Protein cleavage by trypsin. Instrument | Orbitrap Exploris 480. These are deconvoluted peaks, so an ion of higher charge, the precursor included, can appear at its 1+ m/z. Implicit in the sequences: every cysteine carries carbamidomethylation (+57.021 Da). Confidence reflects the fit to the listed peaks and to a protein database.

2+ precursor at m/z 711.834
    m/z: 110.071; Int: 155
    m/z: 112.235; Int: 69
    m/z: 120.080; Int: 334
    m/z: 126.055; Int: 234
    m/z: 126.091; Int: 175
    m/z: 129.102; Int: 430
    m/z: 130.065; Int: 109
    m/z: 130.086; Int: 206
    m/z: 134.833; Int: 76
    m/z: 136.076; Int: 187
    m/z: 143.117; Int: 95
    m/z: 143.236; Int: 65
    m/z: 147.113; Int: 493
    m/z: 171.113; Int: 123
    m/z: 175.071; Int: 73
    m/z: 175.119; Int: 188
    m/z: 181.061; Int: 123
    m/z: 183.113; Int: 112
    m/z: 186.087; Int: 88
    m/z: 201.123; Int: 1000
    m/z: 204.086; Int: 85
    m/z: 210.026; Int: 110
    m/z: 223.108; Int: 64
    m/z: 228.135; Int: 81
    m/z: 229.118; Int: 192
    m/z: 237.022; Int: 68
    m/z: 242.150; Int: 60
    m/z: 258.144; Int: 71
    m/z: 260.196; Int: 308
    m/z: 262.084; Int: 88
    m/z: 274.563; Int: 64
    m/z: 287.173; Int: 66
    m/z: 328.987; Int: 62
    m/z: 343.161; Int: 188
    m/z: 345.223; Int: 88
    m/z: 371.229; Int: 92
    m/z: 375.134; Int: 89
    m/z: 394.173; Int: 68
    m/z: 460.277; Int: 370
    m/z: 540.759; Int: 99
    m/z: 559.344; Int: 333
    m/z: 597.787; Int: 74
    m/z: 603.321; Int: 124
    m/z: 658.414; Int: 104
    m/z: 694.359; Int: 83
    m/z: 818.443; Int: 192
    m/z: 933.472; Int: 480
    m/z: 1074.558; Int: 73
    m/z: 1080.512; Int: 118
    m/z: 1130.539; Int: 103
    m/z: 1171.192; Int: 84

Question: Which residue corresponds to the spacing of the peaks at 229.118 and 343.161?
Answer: The distance between the peaks is 114.043, which fits the residue mass of asparagine (N), 114.043.

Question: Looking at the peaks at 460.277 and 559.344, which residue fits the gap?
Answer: They sit 99.067 apart, and that matches valine (V) (residue mass 99.068).

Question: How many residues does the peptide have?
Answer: It contains 12 residues.

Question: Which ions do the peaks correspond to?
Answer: y1 +K (147.113), y2 +I (260.196), y4 +AE (460.277), y5 +V (559.344), y6 +V (658.414), y7 +C (818.443), y8 +D (933.472), y9 +M[Oxidation] (1080.512), y9^2+ (540.759), b2 +DL (229.118), b3 +N (343.161), y1-H2O (129.102), y1-NH3 (130.086), y3-H2O (371.229), a2 (201.123), int VA-CO (143.117), int VA (171.113), int LN (228.135), int NM[Oxidation] (262.084), int DCV (375.134)

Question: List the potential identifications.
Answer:
1. DLNM[Oxidation]DCVVAEIK (0.99)

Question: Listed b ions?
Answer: b2 and b3.